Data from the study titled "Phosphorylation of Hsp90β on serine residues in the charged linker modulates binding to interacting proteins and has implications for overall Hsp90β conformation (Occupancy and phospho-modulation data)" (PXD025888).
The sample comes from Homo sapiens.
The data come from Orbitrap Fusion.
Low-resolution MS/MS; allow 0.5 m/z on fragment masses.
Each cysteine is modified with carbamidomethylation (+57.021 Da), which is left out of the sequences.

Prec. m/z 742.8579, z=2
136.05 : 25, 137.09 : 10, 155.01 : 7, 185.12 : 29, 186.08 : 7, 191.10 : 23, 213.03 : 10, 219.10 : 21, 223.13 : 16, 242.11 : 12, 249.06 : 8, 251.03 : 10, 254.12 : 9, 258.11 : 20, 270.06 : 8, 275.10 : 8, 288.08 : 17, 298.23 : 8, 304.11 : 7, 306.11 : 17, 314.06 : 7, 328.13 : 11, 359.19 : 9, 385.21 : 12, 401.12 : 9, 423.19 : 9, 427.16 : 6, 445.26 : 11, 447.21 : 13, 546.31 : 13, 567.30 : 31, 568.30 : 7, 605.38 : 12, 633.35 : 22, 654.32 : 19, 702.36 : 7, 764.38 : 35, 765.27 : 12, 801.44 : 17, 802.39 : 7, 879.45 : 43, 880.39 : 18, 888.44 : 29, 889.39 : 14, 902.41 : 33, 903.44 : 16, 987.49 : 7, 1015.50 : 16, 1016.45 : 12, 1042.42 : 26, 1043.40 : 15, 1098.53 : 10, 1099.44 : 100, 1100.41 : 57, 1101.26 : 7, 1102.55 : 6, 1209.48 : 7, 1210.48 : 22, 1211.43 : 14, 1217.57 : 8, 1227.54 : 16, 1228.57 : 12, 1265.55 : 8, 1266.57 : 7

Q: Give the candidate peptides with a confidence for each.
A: SGLQGYDMSTFIR[+10.0083] - confident, 99%

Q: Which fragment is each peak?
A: y1 at 185.12, y2 at 298.23, y3 at 445.26, y4 at 546.31, y5 at 633.35, y6 at 764.38, y7 at 879.45, y8 at 1042.42, y9 at 1099.44, y10 at 1227.54, b3 at 258.11, y3-H2O at 427.16, y10-H2O at 1209.48, y10-NH3 at 1210.48, y10-H2O 2+ at 605.38, imm Y at 136.05, y6 isotope at 765.27, y7 isotope at 880.39, y8 isotope at 1043.40, y9 isotope at 1100.41, y10-NH3 isotope at 1211.43, y10 isotope at 1228.57

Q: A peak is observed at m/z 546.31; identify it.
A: The ion y4 accounts for m/z 546.31: the last 4 residues (TFIR), charge 1+.

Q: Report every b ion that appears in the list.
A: b3.

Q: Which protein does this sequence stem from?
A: Phosphatidylinositol-binding clathrin assembly protein (PICALM, Q13492), residues 113 to 125.